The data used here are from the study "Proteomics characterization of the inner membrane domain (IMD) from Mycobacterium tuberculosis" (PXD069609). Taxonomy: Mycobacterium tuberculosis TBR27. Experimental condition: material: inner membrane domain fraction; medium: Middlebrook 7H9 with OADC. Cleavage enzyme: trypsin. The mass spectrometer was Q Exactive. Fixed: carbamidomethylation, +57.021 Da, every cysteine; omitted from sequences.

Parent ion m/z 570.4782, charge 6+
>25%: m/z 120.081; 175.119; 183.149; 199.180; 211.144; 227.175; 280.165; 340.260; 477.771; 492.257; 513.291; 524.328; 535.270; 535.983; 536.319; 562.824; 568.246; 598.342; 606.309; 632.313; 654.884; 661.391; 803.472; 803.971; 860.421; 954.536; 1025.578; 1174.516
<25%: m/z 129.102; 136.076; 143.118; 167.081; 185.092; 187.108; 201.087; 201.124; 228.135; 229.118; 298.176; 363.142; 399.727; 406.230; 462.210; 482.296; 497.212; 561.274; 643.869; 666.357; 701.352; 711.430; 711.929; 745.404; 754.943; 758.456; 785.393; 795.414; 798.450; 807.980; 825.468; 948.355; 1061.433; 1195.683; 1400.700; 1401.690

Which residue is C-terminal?
R, arginine.

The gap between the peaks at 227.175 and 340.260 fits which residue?
The residue matching the gap of 113.085 is leucine or isoleucine (L/I), residue mass 113.084.

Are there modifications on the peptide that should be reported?
No, nothing to report.

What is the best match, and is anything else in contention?
IIILSDRESDEEMAPIPSLLAVAGVHHHLVR
How sure: very strong

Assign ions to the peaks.
167.081 int. PS-H2O, 175.119 y1, 183.149 int. PI-CO, 185.092 int. PS, 199.180 a2, 201.124 int. LS, 211.144 int. PI, 227.175 b2, 228.135 int. VAG, 280.165 int. IPS-H2O, 298.176 int. IPS, 340.260 b3, 399.727 y6++, 477.771 y8++, 482.296 int. PSLLA, 513.291 y9++, 524.328 y4, 535.983 y15+++, 536.319 y15+++ 13C, 562.824 y10++, 598.342 y11++, 654.884 y12++, 661.391 y5, 711.430 y13++, 711.929 y13++ 13C, 754.943 y14++, 798.450 y6, 803.472 y15++, 803.971 y15++ 13C, 954.536 y8, 1025.578 y9, 1195.683 y11, 1400.700 b12, 1401.690 b12 13C